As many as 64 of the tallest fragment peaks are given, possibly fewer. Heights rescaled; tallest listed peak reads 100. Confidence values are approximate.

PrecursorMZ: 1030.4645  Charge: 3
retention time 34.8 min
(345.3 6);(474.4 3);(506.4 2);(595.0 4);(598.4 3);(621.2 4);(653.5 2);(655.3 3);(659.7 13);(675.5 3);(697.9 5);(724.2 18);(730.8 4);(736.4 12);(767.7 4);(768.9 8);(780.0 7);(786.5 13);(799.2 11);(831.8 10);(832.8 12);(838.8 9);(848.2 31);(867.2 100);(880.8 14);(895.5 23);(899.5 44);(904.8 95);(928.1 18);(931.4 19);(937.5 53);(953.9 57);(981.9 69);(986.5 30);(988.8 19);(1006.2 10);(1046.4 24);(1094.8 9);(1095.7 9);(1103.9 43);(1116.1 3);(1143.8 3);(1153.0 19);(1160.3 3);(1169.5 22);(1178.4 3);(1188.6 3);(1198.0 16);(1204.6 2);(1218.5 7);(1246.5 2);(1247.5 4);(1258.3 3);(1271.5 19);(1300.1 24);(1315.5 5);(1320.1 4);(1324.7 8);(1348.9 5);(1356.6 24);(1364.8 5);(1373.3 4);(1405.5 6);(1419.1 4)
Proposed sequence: (tmt)-DEK(tmt)K(tmt)EESEES(ph)DDDMGFGLFD 75%; (tmt)-DEK(tmt)K(tmt)EES(ph)EESDDDMGFGLFD 25%
The peaks do not settle the modification site.
Source protein: Large ribosomal subunit protein P2 (RPLP2, P05387)
Protein's organism: Homo sapiens
Measured neutral mass: 3088.372 Da
Fragment assignments under the best match: 345.3: b1 | 474.4: b2 | 595.0: b4++ | 598.4: y5 | 655.3: y6 | 659.7: b5++ or b11-H3PO4+++ | 724.2: b6++ | 736.4: b13-H3PO4+++ | 767.7: b7++ | 786.5: y7 | 848.2: b16-H3PO4+++ | 880.8: b16+++ | 899.5: b17+++ | 904.8: b18-H3PO4+++ | 931.4: b10-H3PO4++ or b18-H2O+++ | 937.5: b18+++ | 953.9: b19-H3PO4+++ | 986.5: b19+++ | 988.8: b11-H3PO4++ | 1046.4: b12-H3PO4++ | 1094.8: b12++ | 1103.9: b13-H3PO4++ | 1153.0: b13++ | 1169.5: b14-H3PO4++ | 1188.6: b4 | 1198.0: b15-H3PO4++ | 1246.5: b15++ | 1271.5: b16-H3PO4++ | 1320.1: b16++ | 1348.9: b17++ | 1356.6: b18-H3PO4++ | 1373.3: y19++

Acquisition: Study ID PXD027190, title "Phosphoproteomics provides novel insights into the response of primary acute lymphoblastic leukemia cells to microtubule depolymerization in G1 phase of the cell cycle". Organism(s): Homo sapiens. The study asks which protein expression and phosphorylation changes follow microtubule depolymerization by vincristine in G1-phase primary acute lymphoblastic leukemia cells. Elutriated G1 cells were treated with vehicle or vincristine for 12 h, with or without palbociclib pretreatment to block death induction, in biological triplicate and measured by TMT-multiplexed phosphoproteomics and total proteomics. Sample conditions: strain: ALL-5 primary acute lymphoblastic leukemia cells; material: cells (G1 phase, elutriated); health: acute lymphoblastic leukemia; medium: Iscove's Modified Dulbecco's Medium with supplements; extract: phosphopeptide enriched (TiO2 and Fe-NTA). Enzymatic digestion was performed using trypsin. Spectrometer: Orbitrap Fusion Lumos. Expect fragment mass errors of up to 0.5 m/z.